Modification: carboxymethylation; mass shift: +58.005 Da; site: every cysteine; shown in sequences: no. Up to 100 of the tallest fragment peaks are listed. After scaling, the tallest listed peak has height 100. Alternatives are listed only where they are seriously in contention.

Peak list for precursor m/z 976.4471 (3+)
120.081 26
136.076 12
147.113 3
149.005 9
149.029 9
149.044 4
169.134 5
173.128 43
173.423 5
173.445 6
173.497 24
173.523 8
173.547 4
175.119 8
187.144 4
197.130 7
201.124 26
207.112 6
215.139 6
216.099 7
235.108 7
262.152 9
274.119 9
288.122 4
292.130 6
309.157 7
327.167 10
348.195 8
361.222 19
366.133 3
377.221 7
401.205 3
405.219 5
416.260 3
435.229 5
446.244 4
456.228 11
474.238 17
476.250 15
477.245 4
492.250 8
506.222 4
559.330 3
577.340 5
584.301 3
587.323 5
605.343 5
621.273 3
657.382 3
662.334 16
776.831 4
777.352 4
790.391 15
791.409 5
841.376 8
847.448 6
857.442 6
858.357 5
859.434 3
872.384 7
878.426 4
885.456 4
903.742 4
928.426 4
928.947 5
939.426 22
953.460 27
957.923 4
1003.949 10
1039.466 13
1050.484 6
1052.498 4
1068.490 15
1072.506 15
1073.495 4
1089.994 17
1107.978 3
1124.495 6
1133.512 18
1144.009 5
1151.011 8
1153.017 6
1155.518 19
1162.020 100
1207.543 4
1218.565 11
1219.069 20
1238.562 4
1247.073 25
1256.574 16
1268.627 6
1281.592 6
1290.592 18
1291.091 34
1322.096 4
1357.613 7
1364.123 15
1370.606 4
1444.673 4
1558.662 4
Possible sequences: {"SIFSGIGSTAEPVSQSTTSDYQWDVSR with a sodium ion in place of a proton (+21.982 Da) (unlocalised)": "90%"}
Source protein: Protein LYRIC (MTDH, Q86UE4)
Fragment matches: 120.08 is immonium F, 136.08 is immonium Y, 169.13 is internal-PV-CO, 173.13 is a2, 175.12 is y1, 197.13 is internal-PV, 201.12 is b2, 216.10 is internal-SQ, 235.11 is internal-FS, 262.15 is y2, 292.13 is internal-YQ, 348.20 is b3, 361.22 is y3, 366.13 is internal-SDY, 405.22 is internal-IFSG, 435.23 is b4, 474.24 is b5-H2O, 476.25 is y4, 492.25 is b5, 577.34 is a6, 587.32 is b6-H2O, 605.34 is b6, 662.33 is y5, 790.39 is y6, 928.43 is y16(2+), 953.46 is y7, 1003.95 is y17(2+), 1039.47 is y18(2+), 1050.48 is y8-H2O, 1068.49 is y8, 1072.51 is b11, 1089.99 is y19(2+), 1124.50 is y20-H2O(2+), 1133.51 is y20(2+), 1153.02 is y21-H2O(2+), 1155.52 is y9, 1162.02 is y21(2+), 1218.57 is y22(2+), 1219.07 is y22(2+) M+1, 1238.56 is y10-H2O, 1247.07 is y23(2+), 1256.57 is y10, 1268.63 is b13, 1281.59 is y24-H2O(2+), 1290.59 is y24(2+), 1291.09 is y24(2+) M+1, 1357.61 is y11, 1364.12 is y25(2+)

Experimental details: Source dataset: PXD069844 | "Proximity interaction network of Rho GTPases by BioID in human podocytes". Sample from Homo sapiens. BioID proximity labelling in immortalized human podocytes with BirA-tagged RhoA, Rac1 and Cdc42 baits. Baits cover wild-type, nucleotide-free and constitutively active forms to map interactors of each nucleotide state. Experimental condition: material: immortalized podocytes, streptavidin pulldown; treatment: BioID bait Cdc42; genotype: wild type. Digestion protease: trypsin. MS instrument: Orbitrap Fusion.